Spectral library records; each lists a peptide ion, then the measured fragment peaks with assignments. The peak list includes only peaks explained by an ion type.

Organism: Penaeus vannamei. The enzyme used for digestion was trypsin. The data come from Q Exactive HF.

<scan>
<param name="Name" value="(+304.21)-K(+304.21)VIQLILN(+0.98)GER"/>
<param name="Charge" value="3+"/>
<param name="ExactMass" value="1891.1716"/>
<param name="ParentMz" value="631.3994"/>
<msms>
  <p mz="175.119" intensity="46" label="y1"/>
  <p mz="361.183" intensity="100" label="y3"/>
  <p mz="369.258" intensity="69" label="b1^2+"/>
  <p mz="418.792" intensity="62" label="b2^2+"/>
  <p mz="475.333" intensity="27" label="b3^2+"/>
  <p mz="476.210" intensity="40" label="y4"/>
  <p mz="539.363" intensity="54" label="b4^2+"/>
  <p mz="589.293" intensity="22" label="y5"/>
  <p mz="595.907" intensity="37" label="b5^2+"/>
  <p mz="702.373" intensity="13" label="y6"/>
  <p mz="815.459" intensity="15" label="y7"/>
  <p mz="943.527" intensity="16" label="y8"/>
  <p mz="1056.604" intensity="12" label="y9"/>
</msms>
</scan>
Probability: 99%

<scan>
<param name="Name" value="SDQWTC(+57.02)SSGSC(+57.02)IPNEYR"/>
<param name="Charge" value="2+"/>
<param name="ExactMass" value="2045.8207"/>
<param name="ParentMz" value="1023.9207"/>
<msms>
  <p mz="101.071" intensity="28" label="imm. Q"/>
  <p mz="159.091" intensity="10" label="imm. W"/>
  <p mz="175.119" intensity="39" label="y1"/>
  <p mz="203.066" intensity="16" label="b2"/>
  <p mz="244.092" intensity="9" label="internal-DQ"/>
  <p mz="331.125" intensity="27" label="b3"/>
  <p mz="338.181" intensity="40" label="y2"/>
  <p mz="341.144" intensity="9" label="internal-PNE"/>
  <p mz="517.202" intensity="10" label="b4"/>
  <p mz="618.254" intensity="10" label="b5"/>
  <p mz="661.289" intensity="14" label="y5-NH3"/>
  <p mz="678.320" intensity="100" label="y5"/>
  <p mz="791.403" intensity="10" label="y6"/>
  <p mz="951.438" intensity="10" label="y7"/>
  <p mz="1095.480" intensity="15" label="y9"/>
  <p mz="1182.513" intensity="13" label="y10"/>
  <p mz="1183.518" intensity="15" label="y10 M+1"/>
  <p mz="1269.546" intensity="19" label="y11"/>
  <p mz="1429.575" intensity="19" label="y12"/>
  <p mz="1530.625" intensity="12" label="y13"/>
</msms>
</scan>
Probability: 99%

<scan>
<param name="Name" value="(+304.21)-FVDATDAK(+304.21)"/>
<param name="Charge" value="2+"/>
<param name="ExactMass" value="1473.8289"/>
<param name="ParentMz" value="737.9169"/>
<msms>
  <p mz="424.278" intensity="33" label="a1"/>
  <p mz="451.315" intensity="41" label="y1"/>
  <p mz="452.273" intensity="100" label="b1"/>
  <p mz="522.349" intensity="62" label="y2"/>
  <p mz="551.342" intensity="30" label="b2"/>
  <p mz="637.382" intensity="14" label="y3"/>
  <p mz="666.370" intensity="64" label="b3"/>
  <p mz="809.461" intensity="22" label="y5"/>
  <p mz="924.486" intensity="22" label="y6"/>
  <p mz="953.484" intensity="39" label="b6"/>
  <p mz="1023.549" intensity="27" label="y7"/>
</msms>
</scan>
Probability: 99%

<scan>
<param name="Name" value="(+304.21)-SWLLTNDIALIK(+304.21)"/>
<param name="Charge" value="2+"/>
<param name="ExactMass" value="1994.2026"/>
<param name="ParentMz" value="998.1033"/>
<msms>
  <p mz="159.091" intensity="12" label="imm. W"/>
  <p mz="392.239" intensity="42" label="b1"/>
  <p mz="451.313" intensity="100" label="y1"/>
  <p mz="550.322" intensity="13" label="a2"/>
  <p mz="560.308" intensity="16" label="b2-H2O"/>
  <p mz="564.398" intensity="30" label="y2"/>
  <p mz="578.319" intensity="31" label="b2"/>
  <p mz="663.410" intensity="14" label="a3"/>
  <p mz="677.484" intensity="18" label="y3"/>
  <p mz="691.403" intensity="56" label="b3"/>
  <p mz="748.521" intensity="15" label="y4"/>
  <p mz="804.489" intensity="40" label="b4"/>
  <p mz="861.613" intensity="13" label="y5"/>
  <p mz="1134.606" intensity="44" label="b7"/>
  <p mz="1191.727" intensity="14" label="y8"/>
  <p mz="1247.688" intensity="15" label="b8"/>
  <p mz="1318.725" intensity="25" label="b9"/>
  <p mz="1431.812" intensity="18" label="b10"/>
  <p mz="1544.895" intensity="10" label="b11"/>
</msms>
</scan>
Probability: 99%

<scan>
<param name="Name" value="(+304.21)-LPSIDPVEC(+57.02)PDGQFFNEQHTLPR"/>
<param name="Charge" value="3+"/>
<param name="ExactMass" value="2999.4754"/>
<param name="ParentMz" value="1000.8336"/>
<msms>
  <p mz="110.071" intensity="13" label="imm. H"/>
  <p mz="133.043" intensity="10" label="imm. C(cam)"/>
  <p mz="169.133" intensity="10" label="internal-PV-CO"/>
  <p mz="175.119" intensity="14" label="y1"/>
  <p mz="185.092" intensity="8" label="internal-PS"/>
  <p mz="197.128" intensity="9" label="internal-PV"/>
  <p mz="213.086" intensity="8" label="internal-DP"/>
  <p mz="272.171" intensity="30" label="y2"/>
  <p mz="326.171" intensity="10" label="internal-IDP"/>
  <p mz="385.255" intensity="10" label="y3"/>
  <p mz="390.296" intensity="11" label="a1"/>
  <p mz="398.165" intensity="7" label="internal-PDGQ"/>
  <p mz="413.203" intensity="18" label="internal-PSID"/>
  <p mz="418.290" intensity="100" label="b1"/>
  <p mz="486.302" intensity="13" label="y4"/>
  <p mz="623.366" intensity="11" label="y5"/>
  <p mz="751.425" intensity="9" label="y6"/>
  <p mz="830.488" intensity="35" label="b5"/>
  <p mz="994.506" intensity="10" label="y8"/>
  <p mz="1141.575" intensity="12" label="y9"/>
  <p mz="1288.645" intensity="13" label="y10"/>
  <p mz="1473.727" intensity="8" label="y12"/>
  <p mz="1685.798" intensity="10" label="y14"/>
</msms>
</scan>
Probability: 99%